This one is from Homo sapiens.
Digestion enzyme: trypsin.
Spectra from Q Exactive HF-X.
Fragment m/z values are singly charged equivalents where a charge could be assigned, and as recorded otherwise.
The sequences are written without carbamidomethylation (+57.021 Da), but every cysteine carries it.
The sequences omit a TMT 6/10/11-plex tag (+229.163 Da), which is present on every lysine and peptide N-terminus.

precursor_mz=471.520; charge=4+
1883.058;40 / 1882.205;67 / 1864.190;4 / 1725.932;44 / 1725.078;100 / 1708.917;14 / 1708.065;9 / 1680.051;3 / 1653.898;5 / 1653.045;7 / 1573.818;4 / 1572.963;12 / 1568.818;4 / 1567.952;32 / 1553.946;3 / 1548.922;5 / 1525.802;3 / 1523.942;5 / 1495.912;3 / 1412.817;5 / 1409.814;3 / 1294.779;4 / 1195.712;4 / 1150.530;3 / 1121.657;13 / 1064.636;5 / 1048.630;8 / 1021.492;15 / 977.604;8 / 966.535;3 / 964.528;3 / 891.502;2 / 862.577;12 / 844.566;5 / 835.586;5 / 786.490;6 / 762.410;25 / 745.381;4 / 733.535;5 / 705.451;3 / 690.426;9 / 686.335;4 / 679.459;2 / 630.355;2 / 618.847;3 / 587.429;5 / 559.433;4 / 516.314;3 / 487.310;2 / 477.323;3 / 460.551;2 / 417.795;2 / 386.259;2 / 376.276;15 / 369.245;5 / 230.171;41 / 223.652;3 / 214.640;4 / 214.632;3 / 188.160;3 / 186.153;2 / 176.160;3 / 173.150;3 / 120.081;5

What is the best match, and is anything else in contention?
RFNDGSDEKK
Assignment confidence: 99%

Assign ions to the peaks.
mz,ion
230.171,whole tag
1883.058,precursor
762.410,b4
376.276,y1
1021.492,b7
1121.657,y6
862.577,y3
977.604,y4
1064.636,y5
120.081,Imm-F
733.535,y2
844.566,y3-18
745.381,b4-17
516.314,b2-17
1150.530,b8
618.847,y7^2
630.355,b3-17

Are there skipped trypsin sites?
Missed cleavage count: 2; located after R1 and K9.

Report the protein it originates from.
ATP synthase F(1) complex subunit alpha, mitochondrial (ATP5F1A, P25705), residues 231 to 240.